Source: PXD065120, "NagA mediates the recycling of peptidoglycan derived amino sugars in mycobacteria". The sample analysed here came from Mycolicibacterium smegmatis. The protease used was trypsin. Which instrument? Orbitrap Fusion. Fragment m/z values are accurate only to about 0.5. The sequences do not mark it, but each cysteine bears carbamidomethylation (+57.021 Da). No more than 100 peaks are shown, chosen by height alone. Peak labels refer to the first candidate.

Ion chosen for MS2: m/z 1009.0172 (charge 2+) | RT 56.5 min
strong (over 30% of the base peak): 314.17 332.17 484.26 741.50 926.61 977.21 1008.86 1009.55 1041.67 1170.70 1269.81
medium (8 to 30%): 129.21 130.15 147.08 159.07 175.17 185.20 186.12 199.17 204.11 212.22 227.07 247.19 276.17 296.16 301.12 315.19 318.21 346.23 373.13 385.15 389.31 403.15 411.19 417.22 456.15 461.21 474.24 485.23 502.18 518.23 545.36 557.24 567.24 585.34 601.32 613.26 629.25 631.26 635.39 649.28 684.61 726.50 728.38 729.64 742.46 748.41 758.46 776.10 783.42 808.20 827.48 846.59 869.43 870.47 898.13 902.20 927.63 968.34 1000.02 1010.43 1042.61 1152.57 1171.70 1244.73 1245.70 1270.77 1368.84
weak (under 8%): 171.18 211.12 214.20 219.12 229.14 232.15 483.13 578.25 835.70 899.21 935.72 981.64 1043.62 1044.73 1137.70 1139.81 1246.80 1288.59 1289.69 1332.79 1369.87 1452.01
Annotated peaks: 175.17 is y1, 199.17 is b2-18, 276.17 is y2, 314.17 is b3-18, 332.17 is b3, 385.15 is b4-18, 389.31 is y3, 403.15 is b4, 474.24 is a5, 484.26 is b5-18, 485.23 is b5-18 M+1, 502.18 is b5, 545.36 is y5, 631.26 is b6-18, 635.39 is y12(2+), 649.28 is b6, 741.50 is y7, 742.46 is y7 M+1, 748.41 is b7, 758.46 is y14(2+), 808.20 is y15(2+), 926.61 is y9, 927.63 is y9 M+1, 935.72 is y18-18(2+), 1000.02 is prec-18(2+), 1041.67 is y10, 1042.61 is y10 M+1, 1170.70 is y11, 1171.70 is y11 M+1, 1269.81 is y12, 1270.77 is y12 M+1, 1368.84 is y13, 1369.87 is y13 M+1
Assignment: ESDAVM(+15.99)VVEDGKPVGVLTR - confident, 99%
Cleavages seen: 13 of 18
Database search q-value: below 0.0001
Protein's organism: Mycolicibacterium smegmatis
Observed mass: 2016.020 Da
Order not fixed by the main ion series: E1-D3, G11-K12, P13-V14, G15-V16